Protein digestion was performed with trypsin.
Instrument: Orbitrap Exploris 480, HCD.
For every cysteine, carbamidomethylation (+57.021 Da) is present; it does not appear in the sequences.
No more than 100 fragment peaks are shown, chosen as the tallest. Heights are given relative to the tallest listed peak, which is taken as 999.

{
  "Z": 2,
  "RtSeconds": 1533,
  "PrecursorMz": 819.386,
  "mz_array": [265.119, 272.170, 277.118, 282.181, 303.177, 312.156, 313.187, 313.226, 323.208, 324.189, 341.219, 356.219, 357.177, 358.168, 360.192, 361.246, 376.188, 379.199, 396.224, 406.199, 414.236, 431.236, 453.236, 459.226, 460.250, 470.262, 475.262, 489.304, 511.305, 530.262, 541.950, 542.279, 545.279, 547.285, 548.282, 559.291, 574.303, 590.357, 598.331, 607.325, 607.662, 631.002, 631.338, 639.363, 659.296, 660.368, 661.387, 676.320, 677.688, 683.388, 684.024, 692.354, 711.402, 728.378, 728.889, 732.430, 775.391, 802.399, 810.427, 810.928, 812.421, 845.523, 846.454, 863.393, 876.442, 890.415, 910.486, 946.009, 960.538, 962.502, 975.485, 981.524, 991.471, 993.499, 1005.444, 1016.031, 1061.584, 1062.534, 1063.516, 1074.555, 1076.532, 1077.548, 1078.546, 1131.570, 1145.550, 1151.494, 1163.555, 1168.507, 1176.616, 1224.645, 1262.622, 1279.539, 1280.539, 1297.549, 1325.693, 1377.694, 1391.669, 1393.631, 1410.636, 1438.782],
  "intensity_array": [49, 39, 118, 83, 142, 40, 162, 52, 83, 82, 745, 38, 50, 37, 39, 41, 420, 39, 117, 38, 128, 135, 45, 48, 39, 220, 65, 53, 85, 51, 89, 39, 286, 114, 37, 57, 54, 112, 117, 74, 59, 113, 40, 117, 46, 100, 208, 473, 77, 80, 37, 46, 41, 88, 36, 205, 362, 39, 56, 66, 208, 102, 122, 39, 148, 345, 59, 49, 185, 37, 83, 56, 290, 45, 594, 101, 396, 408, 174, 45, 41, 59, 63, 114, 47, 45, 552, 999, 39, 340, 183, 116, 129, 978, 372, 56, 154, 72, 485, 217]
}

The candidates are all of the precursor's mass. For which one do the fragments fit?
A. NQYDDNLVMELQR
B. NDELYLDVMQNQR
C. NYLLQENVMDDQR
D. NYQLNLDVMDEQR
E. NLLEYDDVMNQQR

Best fit: E

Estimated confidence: 99%
Ions assigned: y2 (303.177) | a3 (313.226) | b3-H2O (323.208) | b3-NH3 (324.189) | b3 (341.219) | internal LLE (356.219) | internal LEY (406.199) | y3 (431.236) | b4-NH3 (453.236) | b4 (470.262) | y4 (545.279) | y5-NH3 (659.296) | y5 (676.320) | y6 (775.391) | y7 (890.415) | y8 (1005.444) | y9 (1168.507) | y10-H2O (1279.539) | y10-H2O 13C (1280.539) | y10 (1297.549) | y11 (1410.636)